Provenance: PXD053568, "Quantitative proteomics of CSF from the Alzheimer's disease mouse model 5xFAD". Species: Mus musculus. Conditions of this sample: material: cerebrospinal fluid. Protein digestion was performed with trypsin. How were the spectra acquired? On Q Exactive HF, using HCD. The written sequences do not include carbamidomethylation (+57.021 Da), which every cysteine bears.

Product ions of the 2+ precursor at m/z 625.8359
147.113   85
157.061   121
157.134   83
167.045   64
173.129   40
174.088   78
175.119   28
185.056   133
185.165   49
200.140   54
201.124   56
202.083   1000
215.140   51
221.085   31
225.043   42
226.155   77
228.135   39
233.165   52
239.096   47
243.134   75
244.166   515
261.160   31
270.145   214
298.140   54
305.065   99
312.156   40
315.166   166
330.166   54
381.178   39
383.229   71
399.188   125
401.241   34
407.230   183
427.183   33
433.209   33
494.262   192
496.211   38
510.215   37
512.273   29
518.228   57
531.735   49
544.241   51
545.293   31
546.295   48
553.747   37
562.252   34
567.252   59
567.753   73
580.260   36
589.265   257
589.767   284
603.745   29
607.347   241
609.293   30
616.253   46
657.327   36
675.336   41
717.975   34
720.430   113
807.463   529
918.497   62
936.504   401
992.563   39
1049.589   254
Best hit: SNLESILSYPK, probability 99%
Theoretical neutral mass: 1249.6554 Da
Precursor error: +1.5 ppm
Explained intensity: 65%
Bonds covered: 9 of 10
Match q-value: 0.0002
From protein: Plasma protease C1 inhibitor (Serping1, P97290)
Protein positions: 196-206
Taxon: Mus musculus
Precursor neutral mass: 1249.657 Da
Identified fragments: y1 at 147.113; internal SI-CO at 173.129; a2 at 174.088; b2-NH3 at 185.056; internal NL-CO at 200.140; internal SI at 201.124; b2 at 202.083; internal LE-CO at 215.140; y2-H2O at 226.155; internal NL at 228.135; internal LE at 243.134; y2 at 244.166; b3-NH3 at 298.140; internal LES-H2O at 312.156; b3 at 315.166; internal LES at 330.166; internal SILS at 401.241; y3 at 407.230; b4-NH3 at 427.183; y4 at 494.262; y5 at 607.347; y6 at 720.430; y7 at 807.463; y8-H2O at 918.497; y8 at 936.504; y9 at 1049.589